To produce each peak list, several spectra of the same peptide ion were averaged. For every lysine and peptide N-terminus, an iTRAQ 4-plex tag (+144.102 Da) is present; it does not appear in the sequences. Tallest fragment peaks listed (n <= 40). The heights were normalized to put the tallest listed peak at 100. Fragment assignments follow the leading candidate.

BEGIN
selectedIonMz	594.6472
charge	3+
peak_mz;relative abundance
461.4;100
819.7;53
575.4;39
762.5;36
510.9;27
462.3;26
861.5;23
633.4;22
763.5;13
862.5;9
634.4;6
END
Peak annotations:
| m/z | ion |
|---|---|
| 461.4 | y3 |
| 633.4 | y5 |
| 762.5 | y6 |
| 861.5 | y7 |
| 510.9 | b8++ |
| 575.4 | b9++ |
| 634.4 | y5 iso1 |
| 763.5 | y6 iso1 |
| 862.5 | y7 iso1 |
Proposed sequence: STEQPPHVEGDAVK, 90%
Chemical formula: C71[13C]6H124N20[15N]2O26; Calculated monoisotopic mass: 1780.9199 Da; Intensity explained: 78%; Organism: Arabidopsis thaliana

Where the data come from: Material from Arabidopsis thaliana was analysed. Precursor fragmentation: CID. Fragment m/z values are accurate only to about 0.5.